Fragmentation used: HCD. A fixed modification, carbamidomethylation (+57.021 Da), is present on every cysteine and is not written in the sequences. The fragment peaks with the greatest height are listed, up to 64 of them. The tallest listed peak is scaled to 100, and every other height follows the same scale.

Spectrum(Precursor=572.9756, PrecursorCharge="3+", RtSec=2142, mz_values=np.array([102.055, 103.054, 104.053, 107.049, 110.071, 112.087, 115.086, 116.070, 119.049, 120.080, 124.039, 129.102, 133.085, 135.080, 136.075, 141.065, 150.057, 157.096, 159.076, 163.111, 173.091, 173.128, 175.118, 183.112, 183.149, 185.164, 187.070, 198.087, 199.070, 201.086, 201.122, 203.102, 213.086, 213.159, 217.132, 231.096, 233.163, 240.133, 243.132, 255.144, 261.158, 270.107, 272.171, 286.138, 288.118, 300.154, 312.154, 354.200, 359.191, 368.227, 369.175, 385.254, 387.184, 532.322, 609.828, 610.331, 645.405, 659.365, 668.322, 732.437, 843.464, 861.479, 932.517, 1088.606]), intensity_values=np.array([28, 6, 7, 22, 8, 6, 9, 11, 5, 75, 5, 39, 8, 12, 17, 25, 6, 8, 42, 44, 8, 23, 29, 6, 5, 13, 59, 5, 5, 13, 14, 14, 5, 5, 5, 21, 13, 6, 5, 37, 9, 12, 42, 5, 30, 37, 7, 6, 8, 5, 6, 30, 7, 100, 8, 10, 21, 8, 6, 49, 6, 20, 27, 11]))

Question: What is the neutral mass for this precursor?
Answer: Multiplying (m/z − 1.00728) by 3 gives a neutral mass of 1715.905 Da.

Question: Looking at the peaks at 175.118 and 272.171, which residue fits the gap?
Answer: The distance between the peaks is 97.053, which fits the residue mass of proline (P), 97.053.

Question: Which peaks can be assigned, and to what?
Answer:
- 175.118: y1
- 272.171: y2
- 385.254: y3
- 532.322: y4
- 645.405: y5
- 732.437: y6
- 861.479: y7
- 932.517: y8
- 1088.606: y10
- 187.070: b2
- 300.154: b3
- 255.144: y2-NH3
- 368.227: y3-NH3
- 843.464: y7-H2O
- 668.322: b7-H2O
- 159.076: a2
- 129.102: internal GV-CO
- 157.096: internal GV
- 173.091: internal AE-CO
- 173.128: internal VT-CO
- 183.112: internal VT-H2O
- 185.164: internal LV-CO
- 201.086: internal AE
- 201.122: internal VT
- 203.102: internal TE-CO
- 213.086: internal TE-H2O
- 213.159: internal LV
- 231.096: internal TE
- 233.163: internal LF-CO
- 243.132: internal EL
- 261.158: internal LF
- 270.107: internal TEG-H2O
- 286.138: internal EGV
- 288.118: internal TEG
- 387.184: internal VTEG
- 102.055: Imm-E
- 112.087: Imm-R-NH3
- 120.080: Imm-F

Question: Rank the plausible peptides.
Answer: GELVTEGVAESLFLPR
Confidence in the match: 0.99
Lower-ranked matches: none